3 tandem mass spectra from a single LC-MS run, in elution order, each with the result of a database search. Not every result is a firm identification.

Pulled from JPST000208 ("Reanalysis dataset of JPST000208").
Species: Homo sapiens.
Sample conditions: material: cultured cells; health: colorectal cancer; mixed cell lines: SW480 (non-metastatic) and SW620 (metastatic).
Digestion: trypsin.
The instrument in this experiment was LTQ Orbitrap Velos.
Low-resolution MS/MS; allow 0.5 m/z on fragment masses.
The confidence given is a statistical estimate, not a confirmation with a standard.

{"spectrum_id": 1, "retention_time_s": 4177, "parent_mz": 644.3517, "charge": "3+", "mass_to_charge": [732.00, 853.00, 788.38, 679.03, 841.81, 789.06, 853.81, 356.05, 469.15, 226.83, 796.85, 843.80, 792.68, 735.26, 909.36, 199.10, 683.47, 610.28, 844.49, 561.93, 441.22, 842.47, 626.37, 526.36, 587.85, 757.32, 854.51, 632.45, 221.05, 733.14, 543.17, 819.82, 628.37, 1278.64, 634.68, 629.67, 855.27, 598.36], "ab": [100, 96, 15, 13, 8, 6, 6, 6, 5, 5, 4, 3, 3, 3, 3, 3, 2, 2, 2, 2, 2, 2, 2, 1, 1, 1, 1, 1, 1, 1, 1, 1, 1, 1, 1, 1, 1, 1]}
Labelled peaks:
ion	m/z
y11^2	610.28
y13^2	732.00
y14^2	788.38
y16^2	909.36
Peptide matches: {"LELLMLHSNGIHTIPDK": "75%", "none of these": "25%"}
Measured neutral mass: 1930.033 Da

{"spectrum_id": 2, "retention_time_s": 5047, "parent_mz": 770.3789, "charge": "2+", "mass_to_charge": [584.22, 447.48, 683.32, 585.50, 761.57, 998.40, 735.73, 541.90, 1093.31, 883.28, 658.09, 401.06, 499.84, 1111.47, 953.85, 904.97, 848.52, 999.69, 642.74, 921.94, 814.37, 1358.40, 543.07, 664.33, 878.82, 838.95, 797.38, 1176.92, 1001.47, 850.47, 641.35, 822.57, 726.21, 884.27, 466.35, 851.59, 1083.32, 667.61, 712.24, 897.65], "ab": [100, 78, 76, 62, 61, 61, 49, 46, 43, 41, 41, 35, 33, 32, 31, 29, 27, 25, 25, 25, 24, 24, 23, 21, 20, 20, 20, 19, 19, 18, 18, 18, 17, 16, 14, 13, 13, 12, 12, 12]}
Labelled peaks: none
Peptide matches: not identified
Measured neutral mass: 1538.743 Da

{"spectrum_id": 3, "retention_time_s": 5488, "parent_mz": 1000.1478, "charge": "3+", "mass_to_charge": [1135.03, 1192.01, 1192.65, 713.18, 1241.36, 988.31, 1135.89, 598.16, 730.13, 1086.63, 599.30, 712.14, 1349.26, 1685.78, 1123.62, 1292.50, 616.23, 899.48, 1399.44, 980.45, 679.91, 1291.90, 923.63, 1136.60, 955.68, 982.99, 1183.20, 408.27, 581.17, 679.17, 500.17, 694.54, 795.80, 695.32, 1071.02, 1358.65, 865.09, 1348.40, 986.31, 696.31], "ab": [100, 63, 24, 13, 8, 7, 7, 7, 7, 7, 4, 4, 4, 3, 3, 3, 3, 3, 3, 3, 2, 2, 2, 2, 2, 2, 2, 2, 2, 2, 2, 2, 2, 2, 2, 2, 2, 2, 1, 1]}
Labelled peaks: none
Peptide matches: no reliable match
Measured neutral mass: 2997.422 Da